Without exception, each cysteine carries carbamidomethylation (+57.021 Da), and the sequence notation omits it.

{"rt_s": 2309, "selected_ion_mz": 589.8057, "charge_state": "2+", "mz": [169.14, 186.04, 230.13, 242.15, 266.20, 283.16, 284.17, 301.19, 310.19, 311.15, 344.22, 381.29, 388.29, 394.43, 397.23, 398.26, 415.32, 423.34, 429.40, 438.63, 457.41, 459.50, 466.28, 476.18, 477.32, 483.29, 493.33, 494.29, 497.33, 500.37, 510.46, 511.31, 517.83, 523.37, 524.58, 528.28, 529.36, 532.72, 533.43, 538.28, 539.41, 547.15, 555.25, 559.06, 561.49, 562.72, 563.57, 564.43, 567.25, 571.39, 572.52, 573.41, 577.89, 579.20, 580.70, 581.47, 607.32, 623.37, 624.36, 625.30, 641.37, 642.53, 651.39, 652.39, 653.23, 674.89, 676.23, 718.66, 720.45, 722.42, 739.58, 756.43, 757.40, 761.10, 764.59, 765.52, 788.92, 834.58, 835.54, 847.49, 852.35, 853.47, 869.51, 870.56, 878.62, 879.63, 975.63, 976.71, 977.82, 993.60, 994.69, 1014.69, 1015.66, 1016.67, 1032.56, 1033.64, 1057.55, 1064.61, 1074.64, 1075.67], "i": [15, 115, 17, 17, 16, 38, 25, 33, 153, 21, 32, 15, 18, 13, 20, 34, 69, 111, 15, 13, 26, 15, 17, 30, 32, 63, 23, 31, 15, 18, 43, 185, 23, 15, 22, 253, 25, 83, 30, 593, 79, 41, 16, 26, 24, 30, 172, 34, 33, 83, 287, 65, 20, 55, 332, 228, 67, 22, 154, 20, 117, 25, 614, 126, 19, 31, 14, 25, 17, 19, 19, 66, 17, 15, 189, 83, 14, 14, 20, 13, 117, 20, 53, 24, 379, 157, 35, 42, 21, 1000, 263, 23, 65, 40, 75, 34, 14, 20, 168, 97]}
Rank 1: NADNLIDLYK (confidence 99%)
Modified residues: none
Calculated monoisotopic mass: 1177.5979 Da
Matched intensity: 69%
Bond coverage: 9 of 9
From protein: Glutamyl-tRNA(Gln) amidotransferase subunit A (gatA, O06491)
Measured neutral mass: 1177.597 Da
Cleavage: one end was not made by the enzyme
Order not shown by the fragments: none
Ions assigned: 186.04 [b2+], 283.16 [b3-H2O+], 301.19 [b3+], 310.19 [y2+], 397.23 [b4-H2O+], 398.26 [b4-NH3+], 415.32 [b4+], 423.34 [y3+], 511.31 [b5-NH3+], 528.28 [b5+], 529.36 [b5+ M+1], 532.72 [y9++], 538.28 [y4+], 539.41 [y4+ M+1], 580.70 [prec-H2O++], 623.37 [b6-H2O+], 624.36 [b6-NH3+], 625.30 [b6-NH3+ M+1], 641.37 [b6+], 642.53 [b6+ M+1], 651.39 [y5+], 652.39 [y5+ M+1], 756.43 [b7+], 757.40 [b7+ M+1], 764.59 [y6+], 765.52 [y6+ M+1], 852.35 [b8-NH3+], 853.47 [b8-NH3+ M+1], 869.51 [b8+], 870.56 [b8+ M+1], 878.62 [y7+], 879.63 [y7+ M+1], 975.63 [y8-H2O+], 993.60 [y8+], 994.69 [y8+ M+1], 1032.56 [b9+], 1033.64 [b9+ M+1]

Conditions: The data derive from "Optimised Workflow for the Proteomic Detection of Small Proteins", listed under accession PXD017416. Sample source (organism): Bacillus subtilis subsp. subtilis str. 168. Recorded for this sample: strain: 168 trp+; material: cells (intracellular proteins); extract: Lys-C digest; method: LTQ Orbitrap Elite, CID. Ion dissociation was performed by CID. MS2 resolution: low (0.5 m/z tolerance).